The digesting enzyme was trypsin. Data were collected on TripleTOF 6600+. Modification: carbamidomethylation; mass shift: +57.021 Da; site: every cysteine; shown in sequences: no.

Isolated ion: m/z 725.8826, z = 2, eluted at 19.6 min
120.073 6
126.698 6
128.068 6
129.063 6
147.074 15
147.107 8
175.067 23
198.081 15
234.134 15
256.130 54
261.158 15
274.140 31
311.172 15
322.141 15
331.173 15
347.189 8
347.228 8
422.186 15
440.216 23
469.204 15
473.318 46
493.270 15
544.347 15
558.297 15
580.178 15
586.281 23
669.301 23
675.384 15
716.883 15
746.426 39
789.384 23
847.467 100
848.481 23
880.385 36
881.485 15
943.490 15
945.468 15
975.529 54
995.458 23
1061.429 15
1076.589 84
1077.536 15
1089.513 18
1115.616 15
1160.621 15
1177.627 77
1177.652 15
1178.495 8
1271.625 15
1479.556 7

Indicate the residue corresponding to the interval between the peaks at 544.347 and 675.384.
It works out to 131.037, which fits methionine (M) (residue mass 131.040).

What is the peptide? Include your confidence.
SSVTTQTAMALVNK - 99%

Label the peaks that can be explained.
- a(2), 147.074
- b(3)-H2O, 256.130
- y(2), 261.158
- b(3), 274.140
- y(5), 544.347
- b(6)-H2O, 586.281
- y(6), 675.384
- precursor-H2O^2+, 716.883
- y(7), 746.426
- y(8), 847.467
- y(9), 975.529
- y(10), 1076.589
- y(11), 1177.627

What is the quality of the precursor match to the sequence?
The calculated m/z comes out at 725.8821, for an error of +0.6 ppm.

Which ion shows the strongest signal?
You are looking at y(8) at m/z 847.467, which corresponds to the last 8 residues (TAMALVNK), charge 1+.

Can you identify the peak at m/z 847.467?
At m/z 847.467 the ion is y(8), which denotes the last 8 residues (TAMALVNK), charge 1+.

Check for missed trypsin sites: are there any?
No, none.